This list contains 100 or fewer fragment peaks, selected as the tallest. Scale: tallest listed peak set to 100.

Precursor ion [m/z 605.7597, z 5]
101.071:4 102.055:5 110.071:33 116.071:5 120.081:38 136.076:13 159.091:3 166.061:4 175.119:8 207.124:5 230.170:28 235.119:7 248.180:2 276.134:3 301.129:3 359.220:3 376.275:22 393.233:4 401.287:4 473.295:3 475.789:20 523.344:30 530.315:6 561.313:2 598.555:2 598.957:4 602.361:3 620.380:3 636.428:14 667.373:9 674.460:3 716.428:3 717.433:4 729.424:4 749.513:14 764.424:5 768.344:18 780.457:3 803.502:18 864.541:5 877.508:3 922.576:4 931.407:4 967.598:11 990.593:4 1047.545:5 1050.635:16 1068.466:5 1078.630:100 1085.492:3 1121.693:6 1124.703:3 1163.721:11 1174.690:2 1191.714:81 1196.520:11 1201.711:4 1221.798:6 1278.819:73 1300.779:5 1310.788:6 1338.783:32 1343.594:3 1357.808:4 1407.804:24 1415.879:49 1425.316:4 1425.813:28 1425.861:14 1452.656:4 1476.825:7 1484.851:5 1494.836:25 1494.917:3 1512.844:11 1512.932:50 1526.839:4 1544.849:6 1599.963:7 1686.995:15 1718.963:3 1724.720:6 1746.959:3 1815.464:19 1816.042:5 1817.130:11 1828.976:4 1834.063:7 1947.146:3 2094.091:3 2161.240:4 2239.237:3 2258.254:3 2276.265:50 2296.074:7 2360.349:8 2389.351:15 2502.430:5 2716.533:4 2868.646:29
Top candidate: [TMT6plex]-SK[TMT6plex]EFQLFSSPHGK[TMT6plex]DLLFK[TMT6plex], 99%
Modified residues: a TMT 6/10/11-plex tag on the N-terminus, a TMT 6/10/11-plex tag on K2, a TMT 6/10/11-plex tag on K13 and a TMT 6/10/11-plex tag on K18
Cleavages seen: 16 of 17
Source protein: Serotransferrin (TF, P02787)
Species: Homo sapiens
Observed mass: 3023.762 Da
Order taken from the database: S1-K2
Interpreted peaks:
ion	m/z
y1	376.275
y2	523.344
y3	636.428
y4	749.513
y5	864.541
y6	1221.798
y7	1278.819
y8	1415.879
y9	1512.932
y10	1599.963
y11	1686.995
y12	1834.063
y13	1947.146
b2	674.460
b3	803.502
b4 2+	475.789
b5	1078.630
b6	1191.714
b7	1338.783
b8	1425.813
b9	1512.844
b11	1746.959
b13	2161.240
b14	2276.265
b15	2389.351
b16	2502.430
y9-H2O	1494.917
y12-H2O	1816.042
b6-NH3	1174.690
b8-H2O	1407.804
b9-H2O	1494.836
b14-H2O	2258.254
a5	1050.635
a6	1163.721
a7	1310.788
a9	1484.851
a11	1718.963
int. PH-CO	207.124
int. PH	235.119
int. FQ	276.134
int. K[TMT6plex]D	473.295
int. GK[TMT6plex]D	530.315
int. HGK[TMT6plex]D	667.373
int. PHGK[TMT6plex]D	764.424
int. PHGK[TMT6plex]DL	877.508
immonium Q	101.071
immonium E	102.055
immonium H	110.071
immonium F	120.081
cleaved tag	230.170

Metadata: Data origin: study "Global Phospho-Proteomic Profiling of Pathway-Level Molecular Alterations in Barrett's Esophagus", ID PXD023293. In terms of species, the sample is from Homo sapiens. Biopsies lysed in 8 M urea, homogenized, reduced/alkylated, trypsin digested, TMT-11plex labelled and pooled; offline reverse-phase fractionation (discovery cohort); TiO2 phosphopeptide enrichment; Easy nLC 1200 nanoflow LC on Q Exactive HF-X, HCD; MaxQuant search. Recorded for this sample: material: esophageal biopsy; multiplexed: Barrett's esophagus, paired adjacent normal and non-Barrett's control biopsies. Peptides were produced with trypsin as the protease. Instrument for these spectra: Q Exactive HF-X. Fragments with a clear isotope pattern were recalculated as singly charged ions.